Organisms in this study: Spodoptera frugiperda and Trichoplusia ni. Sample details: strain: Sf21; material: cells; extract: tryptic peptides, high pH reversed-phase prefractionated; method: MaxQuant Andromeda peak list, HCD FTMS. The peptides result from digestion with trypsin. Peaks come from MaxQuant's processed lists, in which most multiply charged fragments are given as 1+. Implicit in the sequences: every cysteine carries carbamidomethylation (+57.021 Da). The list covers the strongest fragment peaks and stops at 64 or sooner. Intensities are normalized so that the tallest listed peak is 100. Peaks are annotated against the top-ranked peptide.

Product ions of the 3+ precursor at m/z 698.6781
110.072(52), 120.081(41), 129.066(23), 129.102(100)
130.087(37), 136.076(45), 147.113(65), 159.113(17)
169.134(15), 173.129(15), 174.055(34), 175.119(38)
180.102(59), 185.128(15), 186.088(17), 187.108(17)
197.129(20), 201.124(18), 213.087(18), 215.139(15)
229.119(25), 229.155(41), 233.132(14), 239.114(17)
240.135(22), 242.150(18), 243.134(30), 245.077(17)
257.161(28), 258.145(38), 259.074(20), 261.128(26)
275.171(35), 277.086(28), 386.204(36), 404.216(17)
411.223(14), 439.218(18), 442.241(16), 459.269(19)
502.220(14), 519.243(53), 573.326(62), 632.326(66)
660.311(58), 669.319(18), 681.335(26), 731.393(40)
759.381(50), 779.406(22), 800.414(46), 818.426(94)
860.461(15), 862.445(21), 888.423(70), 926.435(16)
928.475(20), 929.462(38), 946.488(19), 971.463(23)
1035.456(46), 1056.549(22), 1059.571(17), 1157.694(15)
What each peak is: y1 +K at 147.11, y2 +Q at 275.17, y3 +E at 404.22, y4 +D at 519.24, y5 +L at 632.33, y6 +V at 731.39, y7 +S at 818.43, y8 +Q at 946.49, y9 +L at 1059.57, b2 +KQ at 257.16, b4 +NA at 442.24, b5 +W[Dioxidation] at 660.31, b6 +V at 759.38, b7 +E at 888.42, b8 +M[Oxidation] at 1035.46, y1-H2O at 129.10, y1-NH3 at 130.09, y2-NH3 at 258.15, y3-H2O at 386.20, y4-NH3 at 502.22, y7-H2O at 800.41, y8-H2O at 928.48, y8-NH3 at 929.46, b2-NH3 at 240.14, b2-H2O²⁺ at 120.08, b8-CH4SO at 971.46, internal SV-CO at 159.11, internal NA at 186.09, internal SV at 187.11, internal VE-CO at 201.12, internal VE at 229.12, internal M[Oxidation]L-CO at 233.13, internal LQ at 242.15, internal DE at 245.08, internal EM[Oxidation]-H2O at 259.07, internal M[Oxidation]L at 261.13, internal EM[Oxidation] at 277.09
Candidate: KQNAW[Dioxidation]VEM[Oxidation]LQSVLDEQK
Confidence: fairly high
PTMs: dioxidation on W5 and oxidation on M8
Formula: C89H144N24O32S
Precursor error: +1.2 ppm
Intensity explained: 65%
Bonds covered: 14 of 16
Neutral mass: 2093.012 Da
Residues whose order the peaks leave open: K1-Q2, N3-A4